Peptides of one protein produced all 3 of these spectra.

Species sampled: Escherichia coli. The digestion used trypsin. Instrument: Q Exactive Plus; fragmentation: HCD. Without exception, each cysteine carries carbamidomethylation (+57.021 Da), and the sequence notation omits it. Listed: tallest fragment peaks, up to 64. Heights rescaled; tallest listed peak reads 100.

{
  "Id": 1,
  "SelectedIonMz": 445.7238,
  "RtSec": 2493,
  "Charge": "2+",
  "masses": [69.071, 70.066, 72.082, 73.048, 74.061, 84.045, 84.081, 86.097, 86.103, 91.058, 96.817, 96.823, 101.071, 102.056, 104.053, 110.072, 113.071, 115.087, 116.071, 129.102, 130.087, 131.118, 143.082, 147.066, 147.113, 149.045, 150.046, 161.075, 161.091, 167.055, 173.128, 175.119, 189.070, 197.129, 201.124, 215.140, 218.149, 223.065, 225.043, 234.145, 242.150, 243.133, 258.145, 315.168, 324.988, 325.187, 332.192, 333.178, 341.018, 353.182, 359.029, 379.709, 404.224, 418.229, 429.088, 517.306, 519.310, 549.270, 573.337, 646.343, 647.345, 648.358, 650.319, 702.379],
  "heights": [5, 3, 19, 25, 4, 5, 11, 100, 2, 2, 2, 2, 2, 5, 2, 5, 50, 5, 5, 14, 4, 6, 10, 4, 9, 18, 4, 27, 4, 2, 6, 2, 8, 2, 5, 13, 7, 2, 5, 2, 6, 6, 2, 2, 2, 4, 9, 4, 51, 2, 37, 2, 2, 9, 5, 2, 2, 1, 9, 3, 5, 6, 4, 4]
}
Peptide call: GMEGAINAK
Certainty: 0.99
Interpreted peaks: immonium E-H2O 84.045, immonium K-NH3 84.081, immonium L/I 86.097, immonium E 102.056, immonium M 104.053, y_1-H2O 129.102, y_1-NH3 130.087, y_1 147.113, a_2 161.075, b_2 189.070, y_2-NH3 201.124, y_2 218.149, y_3-NH3 315.168, y_3 332.192, y_6 573.337, y_7 702.379
Apparently also in the isolation window: AAVTMPSSK, charge 2, m/z 446.24; its peaks: b_2 143.082, y_2 234.145, b_3 242.150, y_4 418.229, y_5 549.270, y_6 650.319

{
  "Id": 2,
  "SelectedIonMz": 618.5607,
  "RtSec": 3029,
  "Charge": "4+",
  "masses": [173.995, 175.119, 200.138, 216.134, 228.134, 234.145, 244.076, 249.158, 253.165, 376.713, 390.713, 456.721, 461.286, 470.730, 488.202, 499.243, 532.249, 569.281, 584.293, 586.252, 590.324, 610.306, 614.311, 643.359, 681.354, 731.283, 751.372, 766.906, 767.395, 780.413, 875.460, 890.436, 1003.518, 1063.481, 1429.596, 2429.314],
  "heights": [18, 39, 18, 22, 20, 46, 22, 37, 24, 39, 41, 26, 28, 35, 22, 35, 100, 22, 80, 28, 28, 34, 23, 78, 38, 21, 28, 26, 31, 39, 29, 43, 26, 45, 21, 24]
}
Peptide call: IRFPEHCGIGIKPCSEEGTKR
Certainty: 0.99
Interpreted peaks: y_1 175.119, int(GIG) 228.134, b_2-NH3 253.165, b_6^2+ 390.713, y_4 461.286, b_7^2+ 470.730, b_8^2+ 499.243, y_9^2+ 532.249, b_10^2+ 584.293, y_5 590.324, y_16^3+ 610.306, parent-NH3^4+ 614.311, b_5 643.359, y_12^2+ 681.354, b_6 780.413, y_9 1063.481

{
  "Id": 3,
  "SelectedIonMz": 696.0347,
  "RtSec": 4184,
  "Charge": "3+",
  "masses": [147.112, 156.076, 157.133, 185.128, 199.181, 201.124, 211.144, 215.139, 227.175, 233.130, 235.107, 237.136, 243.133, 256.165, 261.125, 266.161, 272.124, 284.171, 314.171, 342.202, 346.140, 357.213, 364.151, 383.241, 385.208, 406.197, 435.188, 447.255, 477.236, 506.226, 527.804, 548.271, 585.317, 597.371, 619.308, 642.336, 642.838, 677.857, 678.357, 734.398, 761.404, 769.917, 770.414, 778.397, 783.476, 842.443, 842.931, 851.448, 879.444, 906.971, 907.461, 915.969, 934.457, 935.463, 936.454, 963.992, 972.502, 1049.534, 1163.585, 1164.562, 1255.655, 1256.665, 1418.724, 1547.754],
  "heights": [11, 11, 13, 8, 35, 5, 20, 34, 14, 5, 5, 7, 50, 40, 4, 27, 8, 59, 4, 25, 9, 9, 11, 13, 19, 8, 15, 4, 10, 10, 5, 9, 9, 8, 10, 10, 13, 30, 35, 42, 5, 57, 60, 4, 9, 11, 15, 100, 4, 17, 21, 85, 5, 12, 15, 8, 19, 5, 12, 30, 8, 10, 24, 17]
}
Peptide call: AAIEYAIANDRDSVTLVHK
Certainty: 0.99
Interpreted peaks: y_1 147.112, int(AI-CO) 157.133, int(AI) 185.128, int(VT) 201.124, int(TL) 215.139, int(YA) 235.107, int(VH) 237.136, int(IE) 243.133, b_3 256.165, y_2-H2O 266.161, y_2 284.171, int(AIE) 314.171, int(EYA-H2O) 346.140, a_4 357.213, int(EYA) 364.151, y_3 383.241, b_4 385.208, int(IEY) 406.197, int(AIEY) 477.236, y_9^2+ 527.804, b_5 548.271, y_10^2+ 585.317, y_5 597.371, b_6 619.308, y_11^2+ 642.336, y_11^2+ isotope 642.838, y_12^2+ 677.857, y_12^2+ isotope 678.357, y_13^2+ 734.398, y_14-NH3^2+ 761.404, y_14^2+ 769.917, y_14^2+ isotope 770.414, y_7 783.476, y_15-H2O^2+ 842.443, y_15-NH3^2+ 842.931, y_15^2+ 851.448, y_16-H2O^2+ 906.971, y_16-NH3^2+ 907.461, y_16^2+ 915.969, y_17-NH3^2+ 963.992

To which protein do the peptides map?
Isocitrate dehydrogenase [NADP] (icd, P08200).

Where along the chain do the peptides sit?
IRFPEHCGIGIKPCSEEGTKR (188-208), AAIEYAIANDRDSVTLVHK (212-230), GMEGAINAK (379-387).

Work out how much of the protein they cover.
They cover 12% of the protein, 49 of its 416 residues.